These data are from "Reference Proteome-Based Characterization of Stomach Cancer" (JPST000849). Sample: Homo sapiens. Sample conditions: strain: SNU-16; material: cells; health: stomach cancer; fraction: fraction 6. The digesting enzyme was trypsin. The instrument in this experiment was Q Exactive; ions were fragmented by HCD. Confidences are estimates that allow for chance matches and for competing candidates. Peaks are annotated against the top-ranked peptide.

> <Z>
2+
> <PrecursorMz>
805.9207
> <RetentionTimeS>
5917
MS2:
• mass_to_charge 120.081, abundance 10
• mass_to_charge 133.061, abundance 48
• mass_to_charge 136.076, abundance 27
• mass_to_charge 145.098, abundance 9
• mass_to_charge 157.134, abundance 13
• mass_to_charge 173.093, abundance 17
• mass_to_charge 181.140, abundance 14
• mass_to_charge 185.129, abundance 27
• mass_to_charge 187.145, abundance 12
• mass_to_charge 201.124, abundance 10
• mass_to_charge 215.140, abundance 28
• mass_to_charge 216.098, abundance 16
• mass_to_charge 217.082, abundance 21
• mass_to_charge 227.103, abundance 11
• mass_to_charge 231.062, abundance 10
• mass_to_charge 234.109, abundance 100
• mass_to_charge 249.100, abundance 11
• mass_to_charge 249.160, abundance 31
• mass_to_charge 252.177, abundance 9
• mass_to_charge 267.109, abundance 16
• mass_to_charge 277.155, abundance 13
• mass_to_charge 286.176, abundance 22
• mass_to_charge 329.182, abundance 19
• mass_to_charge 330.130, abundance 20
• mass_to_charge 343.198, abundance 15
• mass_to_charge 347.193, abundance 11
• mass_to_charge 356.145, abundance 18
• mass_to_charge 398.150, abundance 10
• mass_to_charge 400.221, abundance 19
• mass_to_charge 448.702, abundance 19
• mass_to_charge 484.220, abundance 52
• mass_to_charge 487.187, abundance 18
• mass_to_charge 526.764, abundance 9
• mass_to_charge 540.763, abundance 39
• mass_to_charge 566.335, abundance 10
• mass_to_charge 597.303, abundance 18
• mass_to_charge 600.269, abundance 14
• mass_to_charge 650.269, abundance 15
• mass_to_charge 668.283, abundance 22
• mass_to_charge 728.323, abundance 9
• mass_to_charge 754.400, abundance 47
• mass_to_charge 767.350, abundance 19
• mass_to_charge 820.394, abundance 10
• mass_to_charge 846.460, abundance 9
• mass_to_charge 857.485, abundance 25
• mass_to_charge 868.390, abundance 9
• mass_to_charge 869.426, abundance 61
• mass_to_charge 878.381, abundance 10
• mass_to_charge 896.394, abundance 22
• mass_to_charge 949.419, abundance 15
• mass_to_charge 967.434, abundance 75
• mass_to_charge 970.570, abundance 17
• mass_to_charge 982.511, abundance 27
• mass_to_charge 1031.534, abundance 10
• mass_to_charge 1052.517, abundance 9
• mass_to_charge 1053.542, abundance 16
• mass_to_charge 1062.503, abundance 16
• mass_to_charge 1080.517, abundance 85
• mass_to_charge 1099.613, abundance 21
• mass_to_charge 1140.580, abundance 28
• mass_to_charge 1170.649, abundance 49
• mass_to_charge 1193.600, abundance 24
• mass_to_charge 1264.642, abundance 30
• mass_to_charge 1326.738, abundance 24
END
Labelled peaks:
133.061	y1 +N
234.109	y2 +T
347.193	y3 +L
267.109	b2 +EH
398.150	b3 +M
668.283	b6 +GNV
767.350	b7 +V
896.394	b8 +E
448.702	b8^2
967.434	b9 +A
484.220	b9^2
1080.517	b10 +L
540.763	b10^2
1193.600	b11 +I
597.303	b11^2
1264.642	b12 +A
216.098	y2-H2O
217.082	y2-NH3
329.182	y3-H2O
400.221	y4-H2O
249.100	b2-H2O
650.269	b6-H2O
878.381	b8-H2O
949.419	b9-H2O
1062.503	b10-H2O
1052.517	a10
157.134	int(AL-CO)
185.129	int(AL)
187.145	int(LT-CO)
215.140	int(LT)
286.176	int(ALT)
Best match: EHMGNVVEALIALTN (99%)
Error: +8.3 ppm
Explained intensity: 57%
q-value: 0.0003
From protein: Huntingtin-interacting protein K (HYPK, Q9NX55)
Protein positions: 107-121
Protein's organism: Homo sapiens
Precursor neutral mass: 1609.827 Da
Order not fixed by the main ion series: E1-H2, G4-V6